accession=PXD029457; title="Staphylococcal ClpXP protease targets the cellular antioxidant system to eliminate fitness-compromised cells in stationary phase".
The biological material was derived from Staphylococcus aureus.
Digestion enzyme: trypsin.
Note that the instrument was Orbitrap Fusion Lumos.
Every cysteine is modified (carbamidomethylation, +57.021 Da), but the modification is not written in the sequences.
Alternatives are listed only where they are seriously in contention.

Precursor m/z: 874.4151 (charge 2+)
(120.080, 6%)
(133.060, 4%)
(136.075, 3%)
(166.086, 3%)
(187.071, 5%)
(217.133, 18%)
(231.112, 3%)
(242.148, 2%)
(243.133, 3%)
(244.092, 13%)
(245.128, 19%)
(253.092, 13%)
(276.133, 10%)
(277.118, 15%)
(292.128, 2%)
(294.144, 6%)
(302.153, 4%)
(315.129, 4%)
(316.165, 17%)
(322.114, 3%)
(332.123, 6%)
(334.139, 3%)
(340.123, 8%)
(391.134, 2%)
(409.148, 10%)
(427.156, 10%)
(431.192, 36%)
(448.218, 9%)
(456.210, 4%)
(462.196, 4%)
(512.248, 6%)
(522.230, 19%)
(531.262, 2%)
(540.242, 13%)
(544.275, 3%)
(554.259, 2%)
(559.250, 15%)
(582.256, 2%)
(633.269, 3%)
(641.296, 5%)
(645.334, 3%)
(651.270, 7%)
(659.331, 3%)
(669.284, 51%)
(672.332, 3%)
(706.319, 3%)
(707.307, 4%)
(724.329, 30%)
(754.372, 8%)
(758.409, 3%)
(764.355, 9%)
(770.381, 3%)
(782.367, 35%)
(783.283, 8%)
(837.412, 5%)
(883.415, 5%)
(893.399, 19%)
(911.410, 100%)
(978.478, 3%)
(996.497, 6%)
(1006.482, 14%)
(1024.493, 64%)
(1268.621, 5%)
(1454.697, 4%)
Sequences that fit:
- DHSSIEIELPFADQF (very strong, 99%)
Modifications: none
Theoretical neutral mass: 1746.8101 Da
Precursor error: +3.2 ppm
Matched intensity: 88%
Backbone bonds with an ion: 11 of 14
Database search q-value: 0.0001
Measured neutral mass: 1746.816 Da
Stretches of unproven order: D1-H2, P10-F11, A12-D13
Peak identities: b8 at 911.410, b9 at 1024.493, b6 at 669.284, PFAD internal at 431.192, b7 at 782.367, y6 at 724.329, PF internal at 245.128, b8-H2O at 893.399, b5-H2O at 522.230, PF-CO internal at 217.133, PFA internal at 316.165, y2-NH3 at 277.118, PFADQ internal at 559.250, b9-H2O at 1006.482, b5 at 540.242, DQ internal at 244.092, b2 at 253.092, y2-H2O at 276.133, b4 at 427.156, b4-H2O at 409.148, b7-H2O at 764.355, b3 at 340.123, a7 at 754.372, b6-H2O at 651.270, a5 at 512.248, y2 at 294.144, imm. F at 120.080, a9 at 996.497, y7 at 837.412, a8 at 883.415, b11 at 1268.621, AD internal at 187.071, y4-H2O at 462.196, ADQ internal at 315.129, b8++ at 456.210, y6-NH3 at 707.307, y6-H2O at 706.319, b3-H2O at 322.114, y1 at 166.086, IE internal at 243.133, FAD internal at 334.139